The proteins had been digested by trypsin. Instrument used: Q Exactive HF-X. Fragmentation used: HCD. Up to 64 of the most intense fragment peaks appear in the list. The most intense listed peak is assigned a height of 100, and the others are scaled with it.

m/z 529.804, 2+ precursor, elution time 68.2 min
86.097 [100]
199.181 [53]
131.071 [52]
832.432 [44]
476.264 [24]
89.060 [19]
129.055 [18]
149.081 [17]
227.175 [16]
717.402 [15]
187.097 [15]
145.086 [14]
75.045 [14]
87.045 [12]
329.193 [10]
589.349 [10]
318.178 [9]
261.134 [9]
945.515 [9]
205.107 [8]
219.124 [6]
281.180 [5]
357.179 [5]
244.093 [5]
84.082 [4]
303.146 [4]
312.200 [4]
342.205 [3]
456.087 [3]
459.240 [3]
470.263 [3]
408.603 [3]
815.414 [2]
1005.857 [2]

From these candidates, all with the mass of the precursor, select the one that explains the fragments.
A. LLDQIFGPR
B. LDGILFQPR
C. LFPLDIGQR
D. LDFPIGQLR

Best fit: A

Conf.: firm
Explained peaks:
| m/z | ion |
|---|---|
| 86.097 | L/I immonium |
| 199.181 | a2 |
| 227.175 | b2 |
| 244.093 | internal DQ |
| 329.193 | y3 |
| 342.205 | b3 |
| 357.179 | internal LDQ |
| 459.240 | y4-NH3 |
| 470.263 | b4 |
| 476.264 | y4 |
| 589.349 | y5 |
| 717.402 | y6 |
| 815.414 | y7-NH3 |
| 832.432 | y7 |
| 945.515 | y8 |